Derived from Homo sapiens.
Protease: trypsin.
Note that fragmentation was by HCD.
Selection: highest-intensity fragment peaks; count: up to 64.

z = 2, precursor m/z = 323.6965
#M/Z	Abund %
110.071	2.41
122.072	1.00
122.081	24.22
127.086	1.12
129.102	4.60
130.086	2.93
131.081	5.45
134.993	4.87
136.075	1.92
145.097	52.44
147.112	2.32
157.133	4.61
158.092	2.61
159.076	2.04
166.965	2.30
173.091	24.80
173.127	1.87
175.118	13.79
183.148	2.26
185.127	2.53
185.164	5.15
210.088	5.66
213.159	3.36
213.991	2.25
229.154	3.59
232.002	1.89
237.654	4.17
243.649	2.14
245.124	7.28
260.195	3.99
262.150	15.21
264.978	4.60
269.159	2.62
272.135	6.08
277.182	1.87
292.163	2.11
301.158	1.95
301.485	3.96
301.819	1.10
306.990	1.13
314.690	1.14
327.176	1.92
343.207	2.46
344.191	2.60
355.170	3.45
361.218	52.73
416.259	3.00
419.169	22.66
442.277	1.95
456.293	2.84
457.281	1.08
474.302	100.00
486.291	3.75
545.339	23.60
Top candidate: TAIVSR [possible]; or TALVSR [possible]
The I/L forms fit the peaks equally well.
Neutral mass: 645.378 Da
Peak identities for the first candidate: 474.302: y4 | 361.218: y3 | 145.097: a2 | 173.091: b2 | 545.339: y5 | 262.150: y2 | 175.118: y1 | 245.124: y2-NH3 | 185.164: internal IV-CO | 157.133: internal AI-CO | 237.654: y4^2 | 213.159: internal IV | 456.293: y4-H2O | 158.092: y1-NH3 | 344.191: y3-NH3 | 185.127: internal AI | 343.207: y3-H2O | 314.690: p-H2O^2